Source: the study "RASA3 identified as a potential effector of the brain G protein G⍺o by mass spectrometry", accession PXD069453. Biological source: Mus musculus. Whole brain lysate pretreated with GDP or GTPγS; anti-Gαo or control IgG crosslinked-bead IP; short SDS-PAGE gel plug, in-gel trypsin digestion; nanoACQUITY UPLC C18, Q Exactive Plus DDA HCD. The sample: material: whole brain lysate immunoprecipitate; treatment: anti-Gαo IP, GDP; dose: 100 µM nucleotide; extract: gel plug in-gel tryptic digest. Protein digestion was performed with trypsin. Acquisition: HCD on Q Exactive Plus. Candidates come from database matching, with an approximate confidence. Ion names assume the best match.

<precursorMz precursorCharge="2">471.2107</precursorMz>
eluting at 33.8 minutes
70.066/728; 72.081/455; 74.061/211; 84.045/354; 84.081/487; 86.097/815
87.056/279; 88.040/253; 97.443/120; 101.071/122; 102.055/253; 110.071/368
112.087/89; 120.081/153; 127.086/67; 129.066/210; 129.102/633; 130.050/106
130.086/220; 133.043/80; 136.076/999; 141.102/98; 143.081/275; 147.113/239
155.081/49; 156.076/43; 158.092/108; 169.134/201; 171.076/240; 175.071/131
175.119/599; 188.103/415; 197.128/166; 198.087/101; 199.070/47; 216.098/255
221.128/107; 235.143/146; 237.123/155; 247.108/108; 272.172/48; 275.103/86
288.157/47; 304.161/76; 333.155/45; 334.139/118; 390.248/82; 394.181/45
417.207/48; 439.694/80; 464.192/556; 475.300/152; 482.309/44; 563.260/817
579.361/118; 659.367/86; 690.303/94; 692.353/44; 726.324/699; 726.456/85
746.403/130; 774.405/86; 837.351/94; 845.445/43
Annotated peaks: 175.12 is y1 +R, 304.16 is y2 +E, 464.19 is y3 +C[Carbamidomethyl], 563.26 is y4 +V, 726.32 is y5 +Y, 216.10 is b2 +NT, 158.09 is y1-17, 198.09 is b2-18, 199.07 is b2-17, 87.06 is a1, 188.10 is a2, 72.08 is imm. V, 74.06 is imm. T, 84.05 is imm. E-18, 102.06 is imm. E, 112.09 is imm. R-17, 133.04 is imm. C(cam), 136.08 is imm. Y
Assignment: NTYVC[Carbamidomethyl]ER [99%]
Modified residues: carbamidomethylation on C5 | Calculated monoisotopic mass: 940.4073 Da | Error: -0.4 ppm | Intensity explained: 45% | Backbone bonds with an ion: 5 of 6 | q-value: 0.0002 | Protein match: Serine/threonine-protein kinase MARK1 (Mark1, Q8VHJ5) | Protein positions: 503-509 | Observed mass: 940.407 Da